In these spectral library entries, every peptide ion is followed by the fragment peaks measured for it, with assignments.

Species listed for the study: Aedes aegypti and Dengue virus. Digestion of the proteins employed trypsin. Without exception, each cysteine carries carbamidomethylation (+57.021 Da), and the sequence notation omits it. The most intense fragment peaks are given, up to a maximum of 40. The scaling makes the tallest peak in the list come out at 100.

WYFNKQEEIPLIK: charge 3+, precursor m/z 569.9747
x=120.0807 y=79 "imm. F"
x=129.1020 y=100 "y1-H2O"
x=130.0648 y=20
x=130.0860 y=38 "y1-NH3"
x=132.0805 y=29
x=136.0753 y=25 "imm. Y"
x=147.1123 y=48 "y1"
x=156.0804 y=9
x=159.0912 y=76 "imm. W"
x=170.0596 y=71
x=175.1187 y=14
x=183.1487 y=41 "internal-IP-CO"
x=211.1435 y=44 "internal-IP"
x=212.1024 y=11
x=213.0865 y=9
x=226.1178 y=19
x=243.1428 y=10 "internal-NK"
x=250.1218 y=12
x=260.1065 y=16
x=260.1960 y=43 "y2"
x=283.1432 y=17 "internal-YF-CO"
x=305.1275 y=30
x=307.1422 y=16
x=311.1385 y=8 "internal-YF"
x=312.1760 y=12
x=317.0714 y=12
x=319.0667 y=9
x=322.1539 y=30 "a2"
x=324.2273 y=14 "internal-IPL"
x=333.1219 y=11
x=470.3322 y=67 "y4"
x=583.4126 y=9 "y5"
x=595.3083 y=19
x=680.3697 y=8
x=712.4572 y=9 "y6"
x=759.3766 y=17
x=841.5007 y=16 "y7"
x=863.4630 y=9
x=952.5265 y=8 "y8-NH3"
x=969.5604 y=12 "y8"
Estimated probability: 99%

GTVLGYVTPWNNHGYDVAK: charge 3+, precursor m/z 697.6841
x=147.1125 y=28 "y1"
x=159.0761 y=11 "b2"
x=169.1330 y=9
x=171.1123 y=10 "internal-LG"
x=173.1281 y=14
x=175.1185 y=9
x=185.1646 y=19 "internal-VL-CO"
x=193.0968 y=20 "internal-GY-CO"
x=197.1278 y=10
x=201.1230 y=25 "y2-NH3"
x=212.1380 y=9
x=213.1587 y=10 "internal-VL"
x=218.1494 y=29 "y2"
x=221.0918 y=24 "internal-GY"
x=235.1438 y=10
x=240.1338 y=100 "b3-H2O"
x=258.1442 y=24 "b3"
x=311.1702 y=8
x=317.2173 y=14 "y3"
x=320.1602 y=19 "internal-GYV"
x=334.1775 y=13 "internal-LGY"
x=367.1609 y=16
x=421.2083 y=15 "internal-GYVT"
x=462.2312 y=13
x=602.2760 y=10 "y10 2+"
x=649.2808 y=8 "internal-PWNNH"
x=650.8058 y=47 "y11 2+"
x=652.3271 y=18 "y6"
x=701.3344 y=20 "y12 2+"
x=701.8273 y=14
x=789.3872 y=13 "y7"
x=903.4356 y=10 "y8"
x=984.3900 y=12
x=1017.4718 y=21 "y9"
x=1083.4655 y=11
x=1141.5566 y=10
x=1203.5569 y=10 "y10"
x=1283.5889 y=10 "y11-NH3"
x=1300.6055 y=58 "y11"
x=1401.6523 y=14 "y12"
Estimated probability: 99%

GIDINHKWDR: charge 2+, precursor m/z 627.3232
x=110.0711 y=60 "imm. H"
x=129.1020 y=25
x=143.1173 y=100 "a2"
x=166.0607 y=13
x=171.1121 y=38 "b2"
x=175.1183 y=92 "y1"
x=201.1225 y=22 "internal-ID-CO"
x=229.1167 y=9 "internal-ID"
x=234.1222 y=13
x=251.1494 y=37
x=252.1082 y=11 "internal-NH"
x=266.1608 y=10 "internal-HK"
x=286.1384 y=70 "b3"
x=290.1444 y=16 "y2"
x=339.1639 y=11
x=371.1888 y=16 "y5 2+"
x=380.1944 y=11
x=419.6992 y=10 "y6-NH3 2+"
x=428.2133 y=14 "y6 2+"
x=476.2235 y=51 "y3"
x=484.7544 y=21 "y7 2+"
x=533.7581 y=10 "y8-NH3 2+"
x=542.2673 y=26 "y8 2+"
x=570.7841 y=15
x=604.3177 y=52 "y4"
x=618.8086 y=15 "p-NH3 2+"
x=622.3228 y=10
x=632.3375 y=9
x=650.3247 y=12 "b6"
x=741.3762 y=51 "y5"
x=745.4193 y=8
x=778.4205 y=8 "b7"
x=838.3889 y=15 "y6-NH3"
x=855.4170 y=67 "y6"
x=874.4598 y=19
x=968.5016 y=15 "y7"
x=1003.5015 y=37
x=1066.4995 y=12 "y8-NH3"
x=1079.5134 y=8 "b9"
x=1083.5293 y=39 "y8"
Estimated probability: 99%

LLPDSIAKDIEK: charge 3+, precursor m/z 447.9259
x=110.0715 y=42
x=116.0167 y=22
x=120.0809 y=15
x=129.1023 y=27 "y1-H2O"
x=130.0651 y=100
x=130.0860 y=18 "y1-NH3"
x=147.1126 y=26 "y1"
x=173.1284 y=7
x=185.0919 y=20
x=199.1803 y=83 "a2"
x=200.1392 y=8
x=213.0868 y=27
x=225.0980 y=8
x=227.1752 y=15 "b2"
x=228.1341 y=8
x=258.1446 y=9 "y2-H2O"
x=260.1028 y=18
x=273.1341 y=8
x=276.1545 y=7 "y2"
x=282.1089 y=8 "internal-PDS-H2O"
x=300.1186 y=24 "internal-PDS"
x=301.1279 y=26
x=302.1125 y=16
x=319.1397 y=44
x=385.2081 y=9
x=389.2391 y=9 "y3"
x=431.1705 y=11
x=452.2637 y=11 "y8 2+"
x=504.2666 y=12 "y4"
x=509.7746 y=8 "y9 2+"
x=553.3161 y=8
x=558.3003 y=26 "y10 2+"
x=632.3600 y=11 "y5"
x=666.3998 y=11
x=703.3985 y=28 "y6"
x=780.4435 y=7
x=816.4810 y=7 "y7"
x=903.5128 y=20 "y8"
x=1018.5399 y=19 "y9"
x=1060.4618 y=10
Estimated probability: 99%

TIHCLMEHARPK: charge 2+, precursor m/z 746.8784
x=110.0714 y=91 "imm. H"
x=116.0821 y=4
x=129.1023 y=29 "y1-H2O"
x=136.0752 y=18
x=147.1129 y=6 "y1"
x=155.0927 y=14
x=175.1186 y=15
x=187.1439 y=32 "a2"
x=244.1646 y=16 "y2"
x=246.1244 y=4
x=298.0960 y=31 "internal-HC"
x=334.1872 y=13 "b3-H2O"
x=352.1971 y=46 "b3"
x=400.2659 y=6 "y3"
x=411.1789 y=4 "internal-IHC"
x=471.3019 y=13 "y4"
x=512.2294 y=20 "b4"
x=571.2840 y=15 "y9 2+"
x=596.2145 y=5
x=608.3582 y=28 "y5"
x=625.3011 y=12
x=631.2939 y=4 "y10-NH3 2+"
x=639.8110 y=62 "y10 2+"
x=696.3510 y=6 "y11 2+"
x=707.8579 y=4
x=715.4109 y=15
x=720.3583 y=4
x=737.4020 y=17 "y6"
x=738.3762 y=5
x=767.3652 y=6
x=853.4318 y=4
x=868.4412 y=51 "y7"
x=898.3884 y=4
x=981.5262 y=57 "y8"
x=1013.4664 y=10
x=1037.3641 y=5
x=1124.5249 y=4 "y9-NH3"
x=1141.2999 y=4
x=1141.5574 y=100 "y9"
x=1278.6127 y=22 "y10"
Estimated probability: 99%